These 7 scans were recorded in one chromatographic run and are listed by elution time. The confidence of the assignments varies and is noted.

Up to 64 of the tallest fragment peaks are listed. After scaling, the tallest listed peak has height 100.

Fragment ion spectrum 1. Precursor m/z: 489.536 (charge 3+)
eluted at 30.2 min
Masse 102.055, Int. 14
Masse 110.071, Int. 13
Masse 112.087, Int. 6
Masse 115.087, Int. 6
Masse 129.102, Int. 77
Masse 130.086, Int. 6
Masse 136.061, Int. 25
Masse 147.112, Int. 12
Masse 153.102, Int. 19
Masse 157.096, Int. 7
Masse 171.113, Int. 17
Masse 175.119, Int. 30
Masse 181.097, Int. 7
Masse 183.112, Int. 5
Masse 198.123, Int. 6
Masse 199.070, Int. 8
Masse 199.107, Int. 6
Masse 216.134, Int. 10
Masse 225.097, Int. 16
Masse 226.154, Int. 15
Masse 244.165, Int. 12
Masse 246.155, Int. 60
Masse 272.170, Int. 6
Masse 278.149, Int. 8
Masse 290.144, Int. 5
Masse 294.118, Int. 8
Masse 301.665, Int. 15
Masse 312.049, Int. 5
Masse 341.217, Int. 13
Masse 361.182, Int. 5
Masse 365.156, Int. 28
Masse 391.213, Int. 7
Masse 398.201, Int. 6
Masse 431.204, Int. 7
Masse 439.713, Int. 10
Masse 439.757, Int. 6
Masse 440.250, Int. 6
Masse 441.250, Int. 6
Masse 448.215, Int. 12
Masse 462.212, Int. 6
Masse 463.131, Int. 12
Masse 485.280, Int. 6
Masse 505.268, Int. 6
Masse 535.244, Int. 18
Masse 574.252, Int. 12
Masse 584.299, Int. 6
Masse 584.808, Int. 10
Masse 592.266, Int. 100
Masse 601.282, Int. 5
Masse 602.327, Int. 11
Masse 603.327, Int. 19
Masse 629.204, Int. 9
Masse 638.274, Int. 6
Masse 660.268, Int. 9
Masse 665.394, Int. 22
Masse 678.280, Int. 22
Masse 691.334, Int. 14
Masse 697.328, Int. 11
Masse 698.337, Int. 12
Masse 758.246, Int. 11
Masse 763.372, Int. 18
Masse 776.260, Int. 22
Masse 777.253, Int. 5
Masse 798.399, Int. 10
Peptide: SHS(ph)APSEVGSSDAR
ID confidence: probable, 95%
Next best: none in contention
Calculated monoisotopic mass: 1465.5835 Da
Bond coverage: 9 of 13
Interpreted peaks: 175.12 y1, 246.16 y2, 361.18 y3, 181.10 y3++, 448.22 y4, 535.24 y5, 592.27 y6, 691.33 y7, 225.10 b2, 463.13 b4, 776.26 b7, 574.25 y6-H2O, 294.12 b3-H3PO4, 365.16 b4-H3PO4, 462.21 b5-H3PO4, 629.20 b6-H2O, 678.28 b7-H3PO4, 758.25 b7-H2O, 129.10 int VG-CO, 157.10 int VG, 102.06 immonium E, 110.07 immonium H, 112.09 immonium R-NH3

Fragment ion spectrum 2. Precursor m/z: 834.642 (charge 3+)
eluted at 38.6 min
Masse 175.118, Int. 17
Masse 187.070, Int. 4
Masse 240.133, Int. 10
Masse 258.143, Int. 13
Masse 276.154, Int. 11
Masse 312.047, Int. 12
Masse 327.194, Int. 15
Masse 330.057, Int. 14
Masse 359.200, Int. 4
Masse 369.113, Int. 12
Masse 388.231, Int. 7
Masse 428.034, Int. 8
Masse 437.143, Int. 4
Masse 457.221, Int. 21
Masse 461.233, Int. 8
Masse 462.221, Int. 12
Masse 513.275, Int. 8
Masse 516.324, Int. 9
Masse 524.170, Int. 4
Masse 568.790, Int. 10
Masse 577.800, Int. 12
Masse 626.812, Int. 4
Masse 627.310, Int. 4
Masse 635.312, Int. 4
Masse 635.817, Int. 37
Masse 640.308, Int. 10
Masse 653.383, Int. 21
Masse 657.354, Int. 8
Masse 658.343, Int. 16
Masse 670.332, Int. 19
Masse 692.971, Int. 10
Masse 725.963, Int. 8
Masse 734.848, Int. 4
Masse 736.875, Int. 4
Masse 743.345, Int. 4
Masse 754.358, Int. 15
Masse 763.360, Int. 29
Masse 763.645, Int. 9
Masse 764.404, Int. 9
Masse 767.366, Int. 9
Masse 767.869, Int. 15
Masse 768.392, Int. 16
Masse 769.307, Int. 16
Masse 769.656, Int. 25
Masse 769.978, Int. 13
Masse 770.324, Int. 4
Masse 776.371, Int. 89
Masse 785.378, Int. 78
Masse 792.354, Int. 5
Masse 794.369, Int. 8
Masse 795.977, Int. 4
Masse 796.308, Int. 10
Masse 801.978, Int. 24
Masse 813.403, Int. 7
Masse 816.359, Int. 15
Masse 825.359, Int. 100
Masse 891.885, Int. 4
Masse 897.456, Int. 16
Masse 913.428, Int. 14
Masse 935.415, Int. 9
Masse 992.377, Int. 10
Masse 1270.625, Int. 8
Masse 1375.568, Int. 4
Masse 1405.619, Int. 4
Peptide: DDS(ph)HS(ph)AEDSEDEKEDHKNVR
ID confidence: favoured, 65%
Next best: DDS(ph)HSAEDS(ph)EDEKEDHKNVR (outside chance, 30%)
Same sequence; the site is what is uncertain.
Interpreted peaks for the leading candidate: 175.12 y1, 388.23 y3, 516.32 y4, 653.38 y5, 327.19 y5++, 897.46 y7, 513.28 y8++, 577.80 y9++, 635.31 y10++, 743.35 y12++, 568.79 y9-H2O++, 792.35 y13-NH3++, 891.89 y15-H2O++, 935.42 y16-H3PO4++, 437.14 b4-H3PO4, 801.98 precursor-H3PO4+++

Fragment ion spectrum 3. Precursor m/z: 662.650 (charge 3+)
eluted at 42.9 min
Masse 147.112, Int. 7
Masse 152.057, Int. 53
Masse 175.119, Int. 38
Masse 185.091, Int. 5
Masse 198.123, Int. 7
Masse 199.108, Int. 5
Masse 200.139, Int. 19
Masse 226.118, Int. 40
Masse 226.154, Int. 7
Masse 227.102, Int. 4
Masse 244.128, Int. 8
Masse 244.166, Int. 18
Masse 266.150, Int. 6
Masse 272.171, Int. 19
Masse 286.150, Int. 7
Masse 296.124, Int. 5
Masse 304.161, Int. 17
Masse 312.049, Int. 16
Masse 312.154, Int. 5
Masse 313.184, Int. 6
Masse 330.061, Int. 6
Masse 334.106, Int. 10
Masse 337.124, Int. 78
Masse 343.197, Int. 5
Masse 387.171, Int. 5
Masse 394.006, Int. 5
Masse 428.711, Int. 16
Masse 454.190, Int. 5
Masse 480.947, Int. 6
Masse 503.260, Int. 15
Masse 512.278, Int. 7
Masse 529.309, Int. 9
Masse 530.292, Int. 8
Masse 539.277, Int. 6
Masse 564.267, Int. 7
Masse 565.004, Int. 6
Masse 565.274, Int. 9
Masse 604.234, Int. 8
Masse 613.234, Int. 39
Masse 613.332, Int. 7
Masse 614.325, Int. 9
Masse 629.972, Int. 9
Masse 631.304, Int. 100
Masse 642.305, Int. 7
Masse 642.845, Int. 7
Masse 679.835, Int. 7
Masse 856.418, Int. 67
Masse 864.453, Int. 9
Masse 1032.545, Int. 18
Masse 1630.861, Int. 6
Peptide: AKTQTPPAS(ph)PAPQPTEER
ID confidence: probable, 90%
Next best: none in contention
Calculated monoisotopic mass: 1984.9255 Da
Bond coverage: 6 of 17
Source protein: Src substrate cortactin (CTTN, A0A1D5RDP4)
Position in protein: 413-430
Protein's organism: Macaca mulatta
Interpreted peaks: 175.12 y1, 304.16 y2, 631.30 y5, 856.42 y7, 428.71 y7++, 200.14 b2, 530.29 b5, 286.15 y2-H2O, 679.84 y13-H3PO4++, 512.28 b5-H2O, 864.45 b9-H3PO4, 1032.55 b11-H3PO4, 266.15 int PPA

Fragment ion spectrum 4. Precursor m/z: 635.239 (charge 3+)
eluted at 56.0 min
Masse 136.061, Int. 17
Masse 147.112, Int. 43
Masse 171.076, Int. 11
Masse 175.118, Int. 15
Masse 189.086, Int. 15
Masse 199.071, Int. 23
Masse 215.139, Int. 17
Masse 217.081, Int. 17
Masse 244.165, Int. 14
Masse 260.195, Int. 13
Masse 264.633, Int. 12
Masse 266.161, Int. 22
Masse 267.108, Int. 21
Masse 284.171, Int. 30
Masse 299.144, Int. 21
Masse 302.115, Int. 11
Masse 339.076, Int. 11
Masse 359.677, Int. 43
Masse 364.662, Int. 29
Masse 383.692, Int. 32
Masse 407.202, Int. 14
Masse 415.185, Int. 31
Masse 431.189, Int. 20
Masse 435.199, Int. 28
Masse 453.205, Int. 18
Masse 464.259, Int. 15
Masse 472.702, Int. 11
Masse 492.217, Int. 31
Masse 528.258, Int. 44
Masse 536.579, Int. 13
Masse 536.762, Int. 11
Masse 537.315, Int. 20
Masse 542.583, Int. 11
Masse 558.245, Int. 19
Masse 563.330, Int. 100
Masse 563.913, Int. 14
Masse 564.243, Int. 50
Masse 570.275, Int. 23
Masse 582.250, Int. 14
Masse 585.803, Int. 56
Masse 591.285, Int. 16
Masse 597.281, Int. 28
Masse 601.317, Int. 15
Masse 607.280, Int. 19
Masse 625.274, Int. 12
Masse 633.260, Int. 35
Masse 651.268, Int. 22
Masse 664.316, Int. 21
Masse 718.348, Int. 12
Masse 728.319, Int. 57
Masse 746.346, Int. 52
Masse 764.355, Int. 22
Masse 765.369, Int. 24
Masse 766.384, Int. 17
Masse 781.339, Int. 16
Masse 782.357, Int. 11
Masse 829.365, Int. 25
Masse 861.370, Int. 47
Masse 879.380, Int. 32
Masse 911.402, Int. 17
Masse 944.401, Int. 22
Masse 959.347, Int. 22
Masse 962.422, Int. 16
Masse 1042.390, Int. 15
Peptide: ESVHES(ph)IDTMS(ph)PM(ox)HK
ID confidence: secure, 98%
Next best: none in contention
Calculated monoisotopic mass: 1902.6930 Da
Bond coverage: 6 of 14
Interpreted peaks: 147.11 y1, 284.17 y2, 528.26 y4, 264.63 y4++, 217.08 b2, 453.21 b4, 582.25 b5, 266.16 y2-H2O, 464.26 y4-CH4SO, 597.28 y5-H3PO4, 299.14 y5-H3PO4++, 728.32 y6-H3PO4, 364.66 y6-H3PO4++, 829.37 y7-H3PO4, 415.19 y7-H3PO4++, 944.40 y8-H3PO4, 472.70 y8-H3PO4++, 199.07 b2-H2O, 435.20 b4-H2O, 564.24 b5-H2O, 651.27 b6-H3PO4, 764.36 b7-H3PO4, 879.38 b8-H3PO4, 959.35 b8-H2O, 189.09 a2, 267.11 int HE

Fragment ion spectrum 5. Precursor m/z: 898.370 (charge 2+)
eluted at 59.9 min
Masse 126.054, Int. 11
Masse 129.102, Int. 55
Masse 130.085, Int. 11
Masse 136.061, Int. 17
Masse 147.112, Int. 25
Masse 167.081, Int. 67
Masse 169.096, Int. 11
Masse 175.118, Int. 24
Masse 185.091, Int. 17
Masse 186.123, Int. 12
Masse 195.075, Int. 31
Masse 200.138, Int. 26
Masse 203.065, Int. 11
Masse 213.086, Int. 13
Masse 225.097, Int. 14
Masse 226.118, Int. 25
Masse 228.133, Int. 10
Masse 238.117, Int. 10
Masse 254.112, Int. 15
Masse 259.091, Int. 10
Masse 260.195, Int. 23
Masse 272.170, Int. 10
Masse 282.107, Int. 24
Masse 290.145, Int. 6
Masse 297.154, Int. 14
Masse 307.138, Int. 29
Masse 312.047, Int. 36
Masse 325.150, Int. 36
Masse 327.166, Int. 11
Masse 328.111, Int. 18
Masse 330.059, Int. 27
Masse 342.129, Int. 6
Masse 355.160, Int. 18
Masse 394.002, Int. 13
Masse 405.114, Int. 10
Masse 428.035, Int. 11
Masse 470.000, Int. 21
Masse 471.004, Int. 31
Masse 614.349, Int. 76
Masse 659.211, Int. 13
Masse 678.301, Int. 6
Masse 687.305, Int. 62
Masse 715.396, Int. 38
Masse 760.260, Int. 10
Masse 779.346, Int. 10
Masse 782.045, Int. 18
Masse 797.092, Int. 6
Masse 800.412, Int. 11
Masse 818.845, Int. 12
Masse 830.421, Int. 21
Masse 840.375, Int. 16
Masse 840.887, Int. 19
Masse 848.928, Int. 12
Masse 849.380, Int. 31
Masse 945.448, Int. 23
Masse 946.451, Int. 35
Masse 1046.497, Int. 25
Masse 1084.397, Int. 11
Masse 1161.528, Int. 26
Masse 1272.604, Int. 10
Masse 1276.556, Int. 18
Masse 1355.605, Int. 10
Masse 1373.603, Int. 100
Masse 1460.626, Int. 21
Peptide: AS(ph)PSPDDTDDTPQELK
ID confidence: secure, 98%
Next best: none in contention
Calculated monoisotopic mass: 1794.7197 Da
Bond coverage: 12 of 15
Interpreted peaks: 147.11 y1, 260.20 y2, 614.35 y5, 715.40 y6, 830.42 y7, 945.45 y8, 1046.50 y9, 1161.53 y10, 1276.56 y11, 1373.60 y12, 687.31 y12++, 1460.63 y13, 779.35 y14++, 129.10 y1-H2O, 130.09 y1-NH3, 678.30 y12-H2O++, 238.12 b3-H3PO4, 325.15 b4-H3PO4, 405.11 b4-H2O, 1084.40 b11-H3PO4, 849.38 precursor-H3PO4++, 167.08 int PS-H2O, 185.09 int PS, 213.09 int PD, 226.12 int PQ, 327.17 int TPQ, 328.11 int PDD, 355.16 int PQE, 659.21 int PDDTDD

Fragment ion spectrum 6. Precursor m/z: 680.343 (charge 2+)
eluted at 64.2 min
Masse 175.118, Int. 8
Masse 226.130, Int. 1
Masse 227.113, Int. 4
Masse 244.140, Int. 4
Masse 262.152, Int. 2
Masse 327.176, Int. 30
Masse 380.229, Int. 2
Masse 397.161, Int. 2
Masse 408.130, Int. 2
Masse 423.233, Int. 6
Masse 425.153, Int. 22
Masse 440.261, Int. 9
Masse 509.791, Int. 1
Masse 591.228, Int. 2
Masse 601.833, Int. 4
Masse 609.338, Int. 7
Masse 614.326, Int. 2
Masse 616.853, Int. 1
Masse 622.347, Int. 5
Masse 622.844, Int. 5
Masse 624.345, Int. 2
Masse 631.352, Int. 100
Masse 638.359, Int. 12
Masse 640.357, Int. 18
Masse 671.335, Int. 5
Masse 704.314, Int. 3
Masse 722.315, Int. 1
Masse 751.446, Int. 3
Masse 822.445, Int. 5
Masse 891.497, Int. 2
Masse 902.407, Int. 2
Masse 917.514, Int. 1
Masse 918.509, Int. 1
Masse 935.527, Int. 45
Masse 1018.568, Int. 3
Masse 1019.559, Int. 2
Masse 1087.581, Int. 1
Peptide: SRT(ph)PSLPTPPAR
ID confidence: secure, 99%
Next best: none in contention
Calculated monoisotopic mass: 1358.6708 Da
Bond coverage: 6 of 11
Source protein: Microtubule-associated protein tau (MAPT, P57786)
Position in protein: 228-239
Protein's organism: Macaca mulatta
Interpreted peaks: 175.12 y1, 440.26 y4, 638.36 y6, 751.45 y7, 935.53 y9, 244.14 b2, 425.15 b3, 722.32 b6, 423.23 y4-NH3, 917.51 y9-H2O, 918.51 y9-NH3, 1018.57 y10-H3PO4, 509.79 y10-H3PO4++, 226.13 b2-H2O, 227.11 b2-NH3, 327.18 b3-H3PO4, 408.13 b3-NH3, 591.23 b5-H2O, 624.35 b6-H3PO4, 704.31 b6-H2O, 822.45 b8-H3PO4, 902.41 b8-H2O, 1087.58 b11-H3PO4, 397.16 a3, 631.35 precursor-H3PO4++, 671.34 precursor-H2O++

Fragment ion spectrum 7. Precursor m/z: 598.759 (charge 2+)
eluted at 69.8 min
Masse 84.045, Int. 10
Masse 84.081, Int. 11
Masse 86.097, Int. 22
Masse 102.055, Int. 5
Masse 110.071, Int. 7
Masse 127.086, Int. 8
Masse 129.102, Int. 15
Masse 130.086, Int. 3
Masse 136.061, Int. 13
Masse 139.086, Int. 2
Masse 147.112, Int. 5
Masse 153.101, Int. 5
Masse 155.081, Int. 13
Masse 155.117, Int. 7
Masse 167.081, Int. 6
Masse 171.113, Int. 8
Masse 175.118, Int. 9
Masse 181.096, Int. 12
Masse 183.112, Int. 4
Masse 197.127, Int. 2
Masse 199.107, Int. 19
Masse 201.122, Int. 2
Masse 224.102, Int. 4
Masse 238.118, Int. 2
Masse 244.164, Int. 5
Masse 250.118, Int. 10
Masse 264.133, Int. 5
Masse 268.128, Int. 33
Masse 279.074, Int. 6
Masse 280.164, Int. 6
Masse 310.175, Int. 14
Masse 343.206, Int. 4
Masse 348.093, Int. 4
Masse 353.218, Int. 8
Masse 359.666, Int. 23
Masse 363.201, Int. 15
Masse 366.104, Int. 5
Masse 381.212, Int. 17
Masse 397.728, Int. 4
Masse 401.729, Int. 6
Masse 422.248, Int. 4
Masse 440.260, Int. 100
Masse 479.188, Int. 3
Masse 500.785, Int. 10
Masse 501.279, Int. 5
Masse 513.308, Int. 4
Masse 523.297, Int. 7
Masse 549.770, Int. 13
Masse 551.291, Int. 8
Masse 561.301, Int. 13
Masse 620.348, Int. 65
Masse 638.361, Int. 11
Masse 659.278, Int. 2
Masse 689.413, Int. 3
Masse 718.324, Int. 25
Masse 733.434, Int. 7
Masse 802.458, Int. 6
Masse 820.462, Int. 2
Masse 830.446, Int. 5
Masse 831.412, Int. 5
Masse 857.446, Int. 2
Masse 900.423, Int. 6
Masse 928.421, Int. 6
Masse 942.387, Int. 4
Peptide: T(ph)PSLPT(ph)PPAR
ID confidence: probable, 90%
Next best: TPS(ph)LPT(ph)PPAR (outside chance, 5%)
Same sequence; the site is what is uncertain.
Calculated monoisotopic mass: 1195.5040 Da
Bond coverage: 6 of 9
Source protein: Microtubule-associated protein tau (MAPT, P57786)
Position in protein: 230-239
Protein's organism: Macaca mulatta
Interpreted peaks for the leading candidate: 175.12 y1, 343.21 y3, 440.26 y4, 718.32 y6, 359.67 y6++, 831.41 y7, 279.07 b2, 366.10 b3, 479.19 b4, 422.25 y4-H2O, 523.30 y5-H3PO4, 620.35 y6-H3PO4, 733.43 y7-H3PO4, 820.46 y8-H3PO4, 900.42 y8-H2O, 181.10 b2-H3PO4, 268.13 b3-H3PO4, 348.09 b3-H2O, 381.21 b4-H3PO4, 659.28 b6-H3PO4, 549.77 precursor-H3PO4++, 183.11 int SL-H2O, 201.12 int SL, 86.10 immonium L/I

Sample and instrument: The study's record names Macaca mulatta and Rattus norvegicus. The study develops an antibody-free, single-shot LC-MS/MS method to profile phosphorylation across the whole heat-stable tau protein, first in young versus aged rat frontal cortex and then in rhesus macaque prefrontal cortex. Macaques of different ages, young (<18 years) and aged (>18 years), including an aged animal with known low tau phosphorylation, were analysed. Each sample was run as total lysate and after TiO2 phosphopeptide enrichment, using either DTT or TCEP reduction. Protein digestion was performed with trypsin. Mass spectrometer: Q Exactive.